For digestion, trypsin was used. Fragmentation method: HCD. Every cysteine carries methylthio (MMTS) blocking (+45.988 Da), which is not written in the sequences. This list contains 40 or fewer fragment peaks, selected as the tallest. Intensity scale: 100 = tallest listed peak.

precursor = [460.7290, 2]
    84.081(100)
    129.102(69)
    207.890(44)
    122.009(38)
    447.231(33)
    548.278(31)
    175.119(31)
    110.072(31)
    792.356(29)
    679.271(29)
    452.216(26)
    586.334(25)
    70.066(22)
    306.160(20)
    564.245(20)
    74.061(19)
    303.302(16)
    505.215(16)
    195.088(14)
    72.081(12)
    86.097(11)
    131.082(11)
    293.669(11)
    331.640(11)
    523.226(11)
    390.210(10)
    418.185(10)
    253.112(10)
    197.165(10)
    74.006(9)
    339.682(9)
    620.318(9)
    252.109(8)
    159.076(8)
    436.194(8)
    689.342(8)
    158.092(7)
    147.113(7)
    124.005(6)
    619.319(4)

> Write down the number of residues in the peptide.
Peptide length = 7 residues.

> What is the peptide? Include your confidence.
KLDEEMR [very strong]

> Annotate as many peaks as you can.
84.08 (imm(K-NH3)) | 86.10 (imm(L/I)) | 158.09 (y1-NH3) | 175.12 (y1) | 306.16 (y2) | 452.22 (prec-NH3^2+) | 564.25 (y4) | 679.27 (y5) | 792.36 (y6)

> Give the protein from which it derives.
Chromatin-remodeling ATPase INO80 (Ino80, Q6ZPV2), residues 372 to 378.

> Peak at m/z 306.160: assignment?
The annotation at m/z 306.160 is y2, which stands for the last 2 residues (MR), charge 1+.